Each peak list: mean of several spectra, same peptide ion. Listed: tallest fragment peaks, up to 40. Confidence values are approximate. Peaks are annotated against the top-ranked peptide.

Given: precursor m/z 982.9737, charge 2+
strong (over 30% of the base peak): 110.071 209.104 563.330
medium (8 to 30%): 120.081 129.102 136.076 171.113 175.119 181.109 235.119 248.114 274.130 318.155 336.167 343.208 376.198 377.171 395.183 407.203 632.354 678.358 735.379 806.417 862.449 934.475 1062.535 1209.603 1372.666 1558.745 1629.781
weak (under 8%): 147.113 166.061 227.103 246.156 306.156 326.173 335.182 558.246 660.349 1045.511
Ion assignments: 175.119: y1 | 246.156: y2 | 563.330: y5 | 678.358: y6 | 735.379: y7 | 806.417: y8 | 934.475: y9 | 1062.535: y10 | 1209.603: y11 | 1372.666: y12 | 1558.745: y13 | 1629.781: y14 | 336.167: b3 | 407.203: b4 | 376.198: y3-17 | 1045.511: y10-17 | 318.155: b3-18 | 171.113: a2 | 181.109: HA-28 internal | 209.104: HA internal | 235.119: PH internal | 306.156: PHA internal | 395.183: HAW internal | 558.246: HAWY internal | 110.071: imm(H) | 120.081: imm(F) | 136.076: imm(Y)
Leading candidate: TPHAWYFQQAGN[+0.9840]GIFAR
Posterior probability: 99%
Molecular formula: C92H125N25O24; Bond coverage: 12 of 16; Source protein: Aspartate carbamoyltransferase catalytic subunit (pyrB, P0A786); Taxon: Escherichia coli

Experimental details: The origin of the sample is Escherichia coli. The technique used to fragment the peptides was HCD.